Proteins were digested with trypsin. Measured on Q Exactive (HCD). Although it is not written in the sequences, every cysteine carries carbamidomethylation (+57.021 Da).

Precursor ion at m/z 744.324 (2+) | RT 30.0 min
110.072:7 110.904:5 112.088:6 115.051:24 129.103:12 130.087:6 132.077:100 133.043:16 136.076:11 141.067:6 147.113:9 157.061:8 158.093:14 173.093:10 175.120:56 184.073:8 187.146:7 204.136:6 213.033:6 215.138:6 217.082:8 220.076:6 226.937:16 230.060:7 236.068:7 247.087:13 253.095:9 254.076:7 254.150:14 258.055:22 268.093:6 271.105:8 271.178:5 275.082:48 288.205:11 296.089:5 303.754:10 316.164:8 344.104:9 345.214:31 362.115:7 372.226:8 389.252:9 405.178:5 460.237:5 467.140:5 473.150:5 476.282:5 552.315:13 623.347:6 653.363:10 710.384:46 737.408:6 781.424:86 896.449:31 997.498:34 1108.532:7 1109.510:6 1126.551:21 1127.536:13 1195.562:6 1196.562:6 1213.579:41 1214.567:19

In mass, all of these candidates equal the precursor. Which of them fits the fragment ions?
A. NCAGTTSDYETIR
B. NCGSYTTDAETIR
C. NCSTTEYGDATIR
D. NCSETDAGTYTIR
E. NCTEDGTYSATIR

It is D, NCSETDAGTYTIR.

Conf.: almost certain
Matched peaks:
immonium R-17: 112.09
immonium C(cam): 133.04
immonium Y: 136.08
y1-17: 158.09
y1: 175.12
TI-28 internal: 187.15
TI internal: 215.14
SE internal: 217.08
a2: 247.09
b2-17: 258.06
y2-17: 271.18
b2: 275.08
y2: 288.21
b3-18: 344.10
b3: 362.12
y3-17: 372.23
y3: 389.25
b4-18: 473.15
y4: 552.32
y5: 653.36
y6: 710.38
y7: 781.42
y8: 896.45
y9: 997.50
y10-18: 1108.53
y10-17: 1109.51
y10: 1126.55
y11-18: 1195.56
y11-17: 1196.56
y11: 1213.58